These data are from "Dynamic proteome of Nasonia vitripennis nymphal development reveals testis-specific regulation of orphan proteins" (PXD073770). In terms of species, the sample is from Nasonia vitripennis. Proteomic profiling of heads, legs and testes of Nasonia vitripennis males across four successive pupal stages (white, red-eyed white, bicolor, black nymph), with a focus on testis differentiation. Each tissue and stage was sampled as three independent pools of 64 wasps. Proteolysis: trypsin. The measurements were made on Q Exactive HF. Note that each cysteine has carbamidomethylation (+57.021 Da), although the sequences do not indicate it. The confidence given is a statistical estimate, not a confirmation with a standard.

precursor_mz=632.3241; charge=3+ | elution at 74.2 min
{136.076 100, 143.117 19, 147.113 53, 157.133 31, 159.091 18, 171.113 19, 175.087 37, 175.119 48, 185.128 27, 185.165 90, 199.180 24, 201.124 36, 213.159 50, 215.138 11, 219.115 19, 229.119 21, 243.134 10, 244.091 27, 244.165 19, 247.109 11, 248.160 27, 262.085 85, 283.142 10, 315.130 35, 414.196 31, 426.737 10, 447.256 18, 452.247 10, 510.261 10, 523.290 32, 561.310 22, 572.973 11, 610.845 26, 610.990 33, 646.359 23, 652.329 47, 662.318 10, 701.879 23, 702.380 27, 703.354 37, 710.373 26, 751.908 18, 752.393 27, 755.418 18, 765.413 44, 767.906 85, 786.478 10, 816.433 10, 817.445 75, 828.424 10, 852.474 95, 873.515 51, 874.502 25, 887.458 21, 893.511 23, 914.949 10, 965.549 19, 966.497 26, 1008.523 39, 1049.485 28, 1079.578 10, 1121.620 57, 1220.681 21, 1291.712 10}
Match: GGM(+15.99)VDQAVLDKLEAGFTK
ID confidence: confident
Calculated monoisotopic mass: 1893.9506 Da; Error: -0.1 ppm; Intensity explained: 43%; Cleavages seen: 13 of 17; Order not fixed by the main ion series: G1-M3, D5-Q6, G15-F16
Peak identities:
| m/z | ion |
|---|---|
| 767.906 | y14^2+ |
| 262.085 | b3 |
| 817.445 | y15^2+ |
| 1121.620 | y10 |
| 147.113 | y1 |
| 652.329 | y6 |
| 765.413 | y7 |
| 1008.523 | y9 |
| 315.130 | int. DQA |
| 610.990 | prec-64^3+ |
| 523.290 | y5 |
| 414.196 | int. VDQA |
| 248.160 | y2 |
| 702.380 | y13-17^2+ isotope |
| 610.845 | y11^2+ |
| 893.511 | y8 |
| 646.359 | y12^2+ |
| 701.879 | y13-17^2+ |
| 561.310 | y10^2+ |
| 1220.681 | y11 |
| 447.256 | y8^2+ |
| 1291.712 | y12 |
| 452.247 | y4 |